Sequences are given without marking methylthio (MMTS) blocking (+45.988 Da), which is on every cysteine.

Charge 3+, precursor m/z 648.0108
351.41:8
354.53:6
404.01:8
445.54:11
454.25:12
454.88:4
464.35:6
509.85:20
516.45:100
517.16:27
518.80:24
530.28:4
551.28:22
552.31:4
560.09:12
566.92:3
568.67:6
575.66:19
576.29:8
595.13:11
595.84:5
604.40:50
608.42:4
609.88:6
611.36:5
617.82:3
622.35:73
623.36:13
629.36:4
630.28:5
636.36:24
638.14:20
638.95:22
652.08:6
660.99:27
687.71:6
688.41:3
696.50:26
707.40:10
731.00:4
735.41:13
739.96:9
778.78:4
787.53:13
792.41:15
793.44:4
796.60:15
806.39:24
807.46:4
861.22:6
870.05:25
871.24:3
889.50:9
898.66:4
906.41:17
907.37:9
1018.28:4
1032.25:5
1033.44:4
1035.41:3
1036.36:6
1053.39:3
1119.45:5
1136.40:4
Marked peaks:
464.35  y4
551.28  y5 +S
622.35  y6 +A
735.41  y7 +I
792.41  y8 +G
906.41  y9 +N
568.67  y11++ +TE
707.40  b6
806.39  b7 +V
575.66  b10++ +TEN
604.40  b11++ +G
660.99  b12++ +I
696.50  b13++ +A
739.96  b14++ +S
796.60  b15++ +L
870.05  b16++ +F
898.66  b17++ +G
787.53  b15-H2O++
454.25  b8++ or y9++
509.85  b9-H2O++ or y10-NH3++
552.31  y5 13C
623.36  y6 13C
793.44  y8 13C
807.46  b7 13C
Likeliest peptide: AHVHYVVTENGIASLFGK, probability 99%
Chemical formula: C89H136N24O25 | Matched intensity: 51% | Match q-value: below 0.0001 | Organism: Bemisia tabaci | Observed mass: 1941.011 Da | Order taken from the database: A1-V6, T8-E9

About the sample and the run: Material from Bemisia tabaci was analysed. The peptides come from proteins digested with trypsin. The measurements were made on LTQ Orbitrap Velos. Expect fragment mass errors of up to 0.5 m/z.